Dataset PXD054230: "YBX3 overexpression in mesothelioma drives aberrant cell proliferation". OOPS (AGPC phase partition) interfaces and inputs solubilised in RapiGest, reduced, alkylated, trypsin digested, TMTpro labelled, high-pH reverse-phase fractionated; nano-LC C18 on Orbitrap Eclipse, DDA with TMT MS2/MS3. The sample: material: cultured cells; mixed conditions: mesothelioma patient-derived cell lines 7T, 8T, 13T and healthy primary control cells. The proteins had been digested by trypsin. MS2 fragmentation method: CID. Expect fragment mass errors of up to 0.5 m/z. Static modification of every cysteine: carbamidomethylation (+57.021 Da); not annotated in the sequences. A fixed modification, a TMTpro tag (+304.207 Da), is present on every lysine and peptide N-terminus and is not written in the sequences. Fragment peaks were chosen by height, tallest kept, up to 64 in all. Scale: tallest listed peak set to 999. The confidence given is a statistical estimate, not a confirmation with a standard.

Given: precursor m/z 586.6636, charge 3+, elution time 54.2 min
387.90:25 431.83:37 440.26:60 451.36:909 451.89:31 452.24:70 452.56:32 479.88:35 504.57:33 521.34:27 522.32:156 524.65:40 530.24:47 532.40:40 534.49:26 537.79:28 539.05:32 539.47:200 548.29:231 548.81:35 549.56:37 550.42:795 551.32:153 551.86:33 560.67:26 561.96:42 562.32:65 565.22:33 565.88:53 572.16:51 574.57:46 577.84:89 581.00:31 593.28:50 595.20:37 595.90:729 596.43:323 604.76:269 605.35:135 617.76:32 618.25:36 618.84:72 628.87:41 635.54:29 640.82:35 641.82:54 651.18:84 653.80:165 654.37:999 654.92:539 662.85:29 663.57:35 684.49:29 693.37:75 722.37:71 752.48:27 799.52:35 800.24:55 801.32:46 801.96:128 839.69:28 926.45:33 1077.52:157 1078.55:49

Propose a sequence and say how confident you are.
1. NTETEESLVK, 99%

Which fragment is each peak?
{"b9++": 654.37, "y1": 451.36, "y2": 550.42, "b8-H2O++": 595.90, "b8++": 604.76, "b7++": 548.29, "b7-H2O++": 539.47, "b7-H2O": 1077.52, "y2 isotope": 551.32, "b7-H2O isotope": 1078.55, "y3": 663.57}